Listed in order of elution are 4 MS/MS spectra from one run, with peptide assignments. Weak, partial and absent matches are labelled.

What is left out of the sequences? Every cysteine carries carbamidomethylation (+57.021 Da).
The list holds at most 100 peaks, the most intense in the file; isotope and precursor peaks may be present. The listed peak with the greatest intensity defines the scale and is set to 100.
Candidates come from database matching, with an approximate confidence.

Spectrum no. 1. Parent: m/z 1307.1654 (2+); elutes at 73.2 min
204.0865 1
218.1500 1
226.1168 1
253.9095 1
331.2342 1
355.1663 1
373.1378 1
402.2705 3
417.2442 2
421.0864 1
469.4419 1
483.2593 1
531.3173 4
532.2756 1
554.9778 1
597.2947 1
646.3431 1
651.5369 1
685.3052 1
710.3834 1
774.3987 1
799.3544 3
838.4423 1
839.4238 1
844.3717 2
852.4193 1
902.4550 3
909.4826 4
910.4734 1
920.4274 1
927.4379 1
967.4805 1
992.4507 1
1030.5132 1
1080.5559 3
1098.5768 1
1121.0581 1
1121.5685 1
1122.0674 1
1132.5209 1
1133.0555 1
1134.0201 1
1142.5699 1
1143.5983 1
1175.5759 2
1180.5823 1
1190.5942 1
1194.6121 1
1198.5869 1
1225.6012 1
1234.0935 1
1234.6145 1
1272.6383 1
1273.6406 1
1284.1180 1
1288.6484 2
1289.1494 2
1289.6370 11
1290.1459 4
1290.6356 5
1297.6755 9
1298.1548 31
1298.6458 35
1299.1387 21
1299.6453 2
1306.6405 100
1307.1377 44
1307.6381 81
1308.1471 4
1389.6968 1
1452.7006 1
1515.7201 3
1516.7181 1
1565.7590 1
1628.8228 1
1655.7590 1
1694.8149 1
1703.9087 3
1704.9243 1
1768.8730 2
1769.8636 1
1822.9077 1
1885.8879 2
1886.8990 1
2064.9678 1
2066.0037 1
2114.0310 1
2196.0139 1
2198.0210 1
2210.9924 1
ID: Q(deam)KDKNIEQLNEELQQQDEAIAK
Confidence: very weak
Also possible: QKDKNIEQ(deam)LNEELQQQDEAIAK [very weak]; QKDKN(deam)IEQLNEELQQQDEAIAK [very weak]; QKDKNIEQLNEELQQQDEAIAK isolated at M+1 [very weak]
Taxon: Nematostella vectensis | Measured neutral mass: 2612.316 Da
Identified fragments under the best match: 218.1500 y2, 331.2342 y3, 355.1663 b3-18, 373.1378 int. NEE, 402.2705 y4, 483.2593 b4-18, 531.3173 y5, 597.2947 b5-18, 646.3431 y6, 710.3834 b6-18, 774.3987 y7, 839.4238 b7-18, 902.4550 y8, 967.4805 b8-18, 1030.5132 y9, 1080.5559 b9-18, 1098.5768 b9, 1121.0581 y19^2, 1121.5685 y19^2 13C, 1122.0674 y19^2 13C2, 1143.5983 y10, 1194.6121 b10-18, 1198.5869 b20^2, 1225.6012 b21-17^2, 1234.0935 b21^2, 1272.6383 y11, 1273.6406 y11 13C, 1298.1548 precursor-18^2, 1298.6458 precursor-18^2 13C, 1299.1387 precursor-18^2 13C2, 1299.6453 precursor-18^2 13C3, 1452.7006 b12-18, 1515.7201 y13, 1516.7181 y13 13C, 1565.7590 b13-18, 1628.8228 y14, 1694.8149 b14-17, 1885.8879 y16, 1886.8990 y16 13C, 2064.9678 b17-18

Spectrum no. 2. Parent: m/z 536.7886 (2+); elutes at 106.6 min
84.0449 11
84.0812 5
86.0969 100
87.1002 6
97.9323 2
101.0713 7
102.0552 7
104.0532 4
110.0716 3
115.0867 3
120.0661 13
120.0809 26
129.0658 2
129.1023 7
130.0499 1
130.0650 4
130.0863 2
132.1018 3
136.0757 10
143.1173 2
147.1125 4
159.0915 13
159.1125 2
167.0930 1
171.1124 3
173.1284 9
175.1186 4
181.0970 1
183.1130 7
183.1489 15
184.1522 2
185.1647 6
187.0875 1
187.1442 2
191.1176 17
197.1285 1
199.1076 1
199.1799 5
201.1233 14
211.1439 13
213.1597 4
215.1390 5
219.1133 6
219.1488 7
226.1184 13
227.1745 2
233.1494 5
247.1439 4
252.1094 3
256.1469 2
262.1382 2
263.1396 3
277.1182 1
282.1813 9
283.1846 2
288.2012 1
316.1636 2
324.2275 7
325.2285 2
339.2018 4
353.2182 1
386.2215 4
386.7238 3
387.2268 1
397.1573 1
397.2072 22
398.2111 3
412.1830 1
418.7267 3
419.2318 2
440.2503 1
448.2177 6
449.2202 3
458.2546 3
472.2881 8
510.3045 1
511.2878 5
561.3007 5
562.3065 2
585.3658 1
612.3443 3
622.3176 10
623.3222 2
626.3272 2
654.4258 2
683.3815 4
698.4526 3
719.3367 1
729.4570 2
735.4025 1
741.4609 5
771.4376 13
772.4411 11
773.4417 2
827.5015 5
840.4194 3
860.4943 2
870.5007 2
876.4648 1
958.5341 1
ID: AFPLADPQLT
Confidence: weak
Measured neutral mass: 1071.563 Da
Identified fragments: 84.0449 imm. Q-17, 86.0969 imm. L/I, 87.1002 imm. L/I 13C, 101.0713 imm. Q, 102.0552 y1-18, 120.0661 y1, 120.0809 imm. F, 191.1176 a2, 215.1390 y2-18, 219.1133 b2, 233.1494 y2, 282.1813 int. PLA, 283.1846 int. PLA 13C, 316.1636 b3, 339.2018 int. PQL, 397.2072 int. PLAD, 398.2111 int. PLAD 13C, 412.1830 int. ADPQ, 440.2503 y4-18, 458.2546 y4, 622.3176 int. PLADPQ, 623.3222 int. PLADPQ 13C, 840.4194 b8

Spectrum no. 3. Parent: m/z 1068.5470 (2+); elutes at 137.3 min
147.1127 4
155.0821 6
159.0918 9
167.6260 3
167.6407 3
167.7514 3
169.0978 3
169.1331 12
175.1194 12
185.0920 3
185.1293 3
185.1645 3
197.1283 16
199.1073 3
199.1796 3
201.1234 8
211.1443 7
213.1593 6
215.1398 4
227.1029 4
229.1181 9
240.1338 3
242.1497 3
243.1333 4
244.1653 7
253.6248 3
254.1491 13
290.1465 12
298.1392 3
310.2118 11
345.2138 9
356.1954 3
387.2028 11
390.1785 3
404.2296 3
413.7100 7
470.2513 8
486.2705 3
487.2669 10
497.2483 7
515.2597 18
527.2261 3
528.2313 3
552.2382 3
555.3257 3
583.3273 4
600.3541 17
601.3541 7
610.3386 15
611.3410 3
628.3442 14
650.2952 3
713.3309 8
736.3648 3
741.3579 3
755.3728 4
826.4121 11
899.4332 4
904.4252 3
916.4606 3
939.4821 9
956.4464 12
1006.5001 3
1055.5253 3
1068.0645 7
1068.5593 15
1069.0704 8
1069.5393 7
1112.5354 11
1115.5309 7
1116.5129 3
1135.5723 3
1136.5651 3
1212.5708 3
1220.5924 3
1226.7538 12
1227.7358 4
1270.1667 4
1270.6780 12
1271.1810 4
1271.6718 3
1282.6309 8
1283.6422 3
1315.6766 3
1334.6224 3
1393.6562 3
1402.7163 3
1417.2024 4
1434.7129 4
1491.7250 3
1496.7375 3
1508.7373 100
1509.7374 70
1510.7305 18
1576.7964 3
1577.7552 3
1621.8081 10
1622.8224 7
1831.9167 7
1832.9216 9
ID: GGFGPVIPEGLGVGYAIFDDR
Confidence: very strong
Molecular formula: C99H146N24O29 | Bonds covered: 11 of 20 | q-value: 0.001 | Measured neutral mass: 2135.079 Da | Order taken from the database: G1-V6, P8-E9, G10-L11, A16-I17, F18-D19
Identified fragments: 175.1194 y1, 254.1491 int. GPV, 290.1465 y2, 310.2118 int. PVI, 487.2669 a6, 497.2483 b6-18, 515.2597 b6, 552.2382 y4, 600.3541 a7, 601.3541 a7 13C, 610.3386 b7-18, 611.3410 b7-18 13C, 628.3442 b7, 736.3648 y6, 899.4332 y7, 956.4464 y8, 1055.5253 y9, 1112.5354 y10, 1282.6309 y12, 1283.6422 y12 13C, 1393.6562 y13-18, 1491.7250 y14-17, 1508.7373 y14, 1509.7374 y14 13C, 1510.7305 y14 13C2, 1621.8081 y15, 1622.8224 y15 13C

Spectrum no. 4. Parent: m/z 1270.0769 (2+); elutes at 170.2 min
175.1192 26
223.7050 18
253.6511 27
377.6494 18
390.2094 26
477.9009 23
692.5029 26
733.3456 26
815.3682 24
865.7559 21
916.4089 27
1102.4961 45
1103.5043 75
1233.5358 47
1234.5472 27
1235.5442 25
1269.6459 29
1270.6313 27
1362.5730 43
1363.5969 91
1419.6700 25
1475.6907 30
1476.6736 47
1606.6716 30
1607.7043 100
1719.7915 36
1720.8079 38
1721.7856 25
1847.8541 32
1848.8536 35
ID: TDCSLLQLMLEMGETYQYWR isolated at M+2
Confidence: strong
Molecular formula: C111H169N27O35S3 | Bonds covered: 9 of 19 | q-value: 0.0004 | Taxon: Nematostella vectensis | Measured neutral mass: 2538.139 Da (M+2 peak) | Order taken from the database: T1-L6, G13-T15, Y16-W19
Identified fragments: 175.1192 y1, 815.3682 y5, 1102.4961 y8, 1103.5043 y8 13C, 1233.5358 y9, 1234.5472 y9 13C, 1235.5442 y9 13C2, 1362.5730 y10, 1475.6907 y11, 1606.6716 y12, 1719.7915 y13, 1720.8079 y13 13C, 1847.8541 y14, 1848.8536 y14 13C

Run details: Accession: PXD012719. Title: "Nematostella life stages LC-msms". Source species: Nematostella vectensis. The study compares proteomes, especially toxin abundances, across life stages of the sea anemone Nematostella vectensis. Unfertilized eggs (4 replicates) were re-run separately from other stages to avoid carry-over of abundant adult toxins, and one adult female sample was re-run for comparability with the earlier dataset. Digestion protease: trypsin. MS2 spectra: HCD, acquired on Q Exactive.